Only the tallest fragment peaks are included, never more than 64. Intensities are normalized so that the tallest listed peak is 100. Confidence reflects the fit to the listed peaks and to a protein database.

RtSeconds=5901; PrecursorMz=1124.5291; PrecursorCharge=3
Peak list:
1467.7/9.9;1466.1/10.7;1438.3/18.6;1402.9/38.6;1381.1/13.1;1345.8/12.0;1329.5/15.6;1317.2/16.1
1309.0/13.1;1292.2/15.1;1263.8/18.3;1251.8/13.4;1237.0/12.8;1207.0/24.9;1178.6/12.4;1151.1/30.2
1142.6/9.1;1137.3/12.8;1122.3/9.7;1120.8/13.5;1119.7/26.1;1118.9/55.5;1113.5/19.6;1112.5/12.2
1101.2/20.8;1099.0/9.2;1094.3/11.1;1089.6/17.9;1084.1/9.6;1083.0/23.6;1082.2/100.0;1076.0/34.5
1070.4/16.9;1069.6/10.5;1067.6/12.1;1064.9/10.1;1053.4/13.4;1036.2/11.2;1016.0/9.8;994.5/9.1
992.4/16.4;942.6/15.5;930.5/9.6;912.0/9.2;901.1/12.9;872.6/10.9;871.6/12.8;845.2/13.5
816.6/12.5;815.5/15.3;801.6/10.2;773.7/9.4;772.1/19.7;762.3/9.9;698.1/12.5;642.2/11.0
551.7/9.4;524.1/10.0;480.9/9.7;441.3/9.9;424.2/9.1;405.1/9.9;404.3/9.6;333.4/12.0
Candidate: AGPGGTGADYLNC(cam)PMDREQYEAFVAALIAGEK
Posterior probability: 0.90
Modified residues: carbamidomethylation on C13
Calculated mass: 3370.5598 Da
Precursor mass error: +1.7 ppm
Bonds covered: 8 of 31
Organism: Methylorubrum extorquens
Neutral mass: 3370.565 Da
Fragment assignments: y30^3+ 1082.2; p-H2O^3+ 1118.9; y30-H2O^3+ or b31^3+ 1076.0; y21^2+ 1207.0; y31^3+ 1101.2; y11 1089.6; y9 871.6; y26^2+ 1466.1; y19^2+ 1069.6; b6 441.3; y4 404.3

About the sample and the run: The sample analysed here came from Methylorubrum extorquens PA1. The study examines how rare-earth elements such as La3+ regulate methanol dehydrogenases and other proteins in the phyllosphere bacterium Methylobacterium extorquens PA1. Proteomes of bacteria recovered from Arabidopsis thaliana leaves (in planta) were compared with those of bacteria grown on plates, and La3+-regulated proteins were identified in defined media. The sample: strain: PA1; material: bacterial cells. Enzyme: trypsin. For these measurements the instrument was Orbitrap Fusion and fragmentation was done by HCD. Expect fragment mass errors of up to 0.5 m/z.